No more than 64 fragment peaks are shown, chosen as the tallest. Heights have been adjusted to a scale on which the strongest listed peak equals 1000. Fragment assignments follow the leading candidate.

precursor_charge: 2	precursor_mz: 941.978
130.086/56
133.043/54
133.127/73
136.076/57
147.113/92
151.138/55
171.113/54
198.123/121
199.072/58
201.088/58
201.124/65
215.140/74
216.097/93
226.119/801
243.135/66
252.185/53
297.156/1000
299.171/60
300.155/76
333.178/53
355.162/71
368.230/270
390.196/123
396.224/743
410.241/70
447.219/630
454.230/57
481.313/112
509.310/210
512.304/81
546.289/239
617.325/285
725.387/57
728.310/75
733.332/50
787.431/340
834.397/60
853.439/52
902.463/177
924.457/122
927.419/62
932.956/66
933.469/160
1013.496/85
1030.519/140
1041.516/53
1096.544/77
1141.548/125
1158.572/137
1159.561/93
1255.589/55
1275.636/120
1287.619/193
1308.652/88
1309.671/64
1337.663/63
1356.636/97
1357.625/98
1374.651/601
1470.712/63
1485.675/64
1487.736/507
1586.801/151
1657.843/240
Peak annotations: 147.113: y1 +K; 333.178: y3 +GE; 390.196: y4 +G; 447.219: y5 +G; 546.289: y6 +V; 617.325: y7 +A; 787.431: y9 +GL; 902.463: y10 +N[Deamidated]; 1030.519: y11 +Q; 1158.572: y12 +Q; 1287.619: y13 +E; 1374.651: y14 +S; 1487.736: y15 +L; 1586.801: y16 +V; 1657.843: y17 +A; 226.119: b2 +PQ; 297.156: b3 +A; 396.224: b4 +V; 509.310: b5 +L; 725.387: b7 +SE; 853.439: b8 +Q; 1337.663: b13; 130.086: y1-NH3; 1013.496: y11-NH3; 1141.548: y12-NH3; 1356.636: y14-H2O; 1357.625: y14-NH3; 1470.712: y15-NH3; 198.123: a2; 368.230: a4; 481.313: a5; 1309.671: a13; 933.469: precursor-NH3++; 171.113: int. AV; 201.124: int. LS; 299.171: int. QAV
Interpretation: PQAVLSEQQN[Deamidated]GLAVGGGEK
Conf.: confident, 99%
Theoretical neutral mass: 1881.9432 Da | Share of listed intensity explained: 81% | From protein: Solute carrier family 38 member 10 (SLC38A10, Q9HBR0) | Position in protein: 607-625 | Organism: Homo sapiens | Measured neutral mass: 1881.941 Da

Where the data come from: Sample organism: Homo sapiens. Sample details: strain: HCA2-hTert; material: primary fibroblasts; genotype: ATG5 knockout; treatment: heavy SILAC labeling (13C6 Arg, 13C6 Lys); time: 4 days of labeling; medium: SILAC MEM with 15% dialyzed FBS; setting: confluent quiescent culture; fraction: 2. Proteins were proteolysed with trypsin. How were the ions fragmented? By HCD.